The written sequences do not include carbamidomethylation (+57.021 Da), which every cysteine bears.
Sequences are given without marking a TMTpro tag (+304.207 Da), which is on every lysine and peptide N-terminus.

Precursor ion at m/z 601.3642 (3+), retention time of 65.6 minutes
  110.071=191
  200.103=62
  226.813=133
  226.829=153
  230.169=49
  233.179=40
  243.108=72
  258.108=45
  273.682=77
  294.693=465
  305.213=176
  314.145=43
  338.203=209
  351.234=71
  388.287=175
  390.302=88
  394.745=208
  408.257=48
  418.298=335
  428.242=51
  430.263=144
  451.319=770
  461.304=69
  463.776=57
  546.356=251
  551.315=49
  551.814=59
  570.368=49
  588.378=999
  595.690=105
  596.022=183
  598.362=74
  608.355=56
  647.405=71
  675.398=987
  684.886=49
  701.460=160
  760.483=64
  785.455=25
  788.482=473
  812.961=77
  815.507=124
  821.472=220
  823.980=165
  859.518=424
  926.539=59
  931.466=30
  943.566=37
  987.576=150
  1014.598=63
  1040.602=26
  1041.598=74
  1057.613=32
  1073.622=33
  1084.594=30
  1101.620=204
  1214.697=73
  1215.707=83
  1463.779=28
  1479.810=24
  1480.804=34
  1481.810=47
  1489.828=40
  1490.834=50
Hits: {"IQELAQNIHK": 0.99}
Monoisotopic mass: 1801.0707 Da | Cleavages seen: 9 of 9 | Neutral mass: 1801.071 Da | Order not fixed by the main ion series: none
Peak identities:
  110.071=191 <imm(H)>
  200.103=62 <int(AQ)>
  226.813=133 <unknown>
  226.829=153 <unknown>
  230.169=49 <unknown>
  233.179=40 <unknown>
  243.108=72 <int(QN)>
  258.108=45 <int(QE)>
  273.682=77 <unknown>
  294.693=465 <y2^2>
  305.213=176 <cleaved tag>
  314.145=43 <int(AQN)>
  338.203=209 <unknown>
  351.234=71 <y3^2>
  388.287=175 <unknown>
  390.302=88 <a1>
  394.745=208 <unknown>
  408.257=48 <y4^2>
  418.298=335 <b1>
  428.242=51 <unknown>
  430.263=144 <unknown>
  451.319=770 <y1>
  461.304=69 <unknown>
  463.776=57 <y5-17^2>
  546.356=251 <b2>
  551.315=49 <unknown>
  551.814=59 <unknown>
  570.368=49 <y2-18>
  588.378=999 <y2>
  595.690=105 <precursor-17^3>
  596.022=183 <precursor-17^3 isotope>
  598.362=74 <unknown>
  608.355=56 <unknown>
  647.405=71 <a3>
  675.398=987 <b3>
  684.886=49 <unknown>
  701.460=160 <y3>
  760.483=64 <a4>
  785.455=25 <unknown>
  788.482=473 <b4>
  812.961=77 <unknown>
  815.507=124 <y4>
  821.472=220 <unknown>
  823.980=165 <unknown>
  859.518=424 <b5>
  926.539=59 <y5-17>
  931.466=30 <unknown>
  943.566=37 <y5>
  987.576=150 <b6>
  1014.598=63 <y6>
  1040.602=26 <unknown>
  1041.598=74 <unknown>
  1057.613=32 <unknown>
  1073.622=33 <a7>
  1084.594=30 <b7-17>
  1101.620=204 <b7>
  1214.697=73 <b8>
  1215.707=83 <b8 isotope>
  1463.779=28 <unknown>
  1479.810=24 <unknown>
  1480.804=34 <unknown>
  1481.810=47 <unknown>
  1489.828=40 <unknown>
  1490.834=50 <unknown>

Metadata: Enzymatic digestion was performed using trypsin. The measurements were made on Orbitrap Fusion Lumos.